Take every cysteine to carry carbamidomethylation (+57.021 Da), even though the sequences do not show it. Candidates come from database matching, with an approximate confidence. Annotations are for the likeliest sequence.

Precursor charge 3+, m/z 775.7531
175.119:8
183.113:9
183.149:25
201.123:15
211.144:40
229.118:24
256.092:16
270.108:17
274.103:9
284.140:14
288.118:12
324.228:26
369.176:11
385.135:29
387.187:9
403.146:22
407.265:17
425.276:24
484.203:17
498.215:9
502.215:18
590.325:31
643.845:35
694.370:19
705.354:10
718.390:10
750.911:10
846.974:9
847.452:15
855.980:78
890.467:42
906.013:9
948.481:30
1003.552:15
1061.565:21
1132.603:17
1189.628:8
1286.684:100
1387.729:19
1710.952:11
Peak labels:
y1 +R 175.12
y6 590.33
y7 +D 705.35
y9 +GK 890.47
y10 +I 1003.55
y11 +W 1189.63
y12 +P 1286.68
y12++ 643.85
y13 +T 1387.73
y13++ 694.37
y14++ +L 750.91
y16 +PL 1710.95
y16++ 855.98
b2 +ID 229.12
b4 +GT 387.19
y16-H2O++ 846.97
b4-H2O 369.18
b5-H2O 498.22
a2 201.12
int PL-CO 183.15
int PL 211.14
int DGT-H2O 256.09
int GTE-H2O 270.11
int DGT 274.10
int PW 284.14
int GTE 288.12
int PLL 324.23
int DGTE 403.15
int PLLT 425.28
Likeliest peptide: IDGTEVPLLTPWIGKDGTVASR
ID confidence: very strong, 99%
Modified residues: none; Chemical formula: C104H169N27O33; Calculated monoisotopic mass: 2324.2376 Da; Matched intensity: 78%; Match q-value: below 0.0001; Organism: Ruegeria pomeroyi; Neutral mass: 2324.237 Da; Order not shown by the fragments: I1-D2, G3-T4, E5-V6, P7-L8, G14-K15, G17-S21

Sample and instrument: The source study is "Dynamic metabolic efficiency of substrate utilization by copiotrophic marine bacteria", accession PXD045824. Species in the dataset: Alteromonas macleodii and Ruegeria pomeroyi DSS-3. The sample: strain: DSS-3; material: cells; medium: acetate. Proteolysis: trypsin. Measurements were performed with Orbitrap Fusion as the instrument.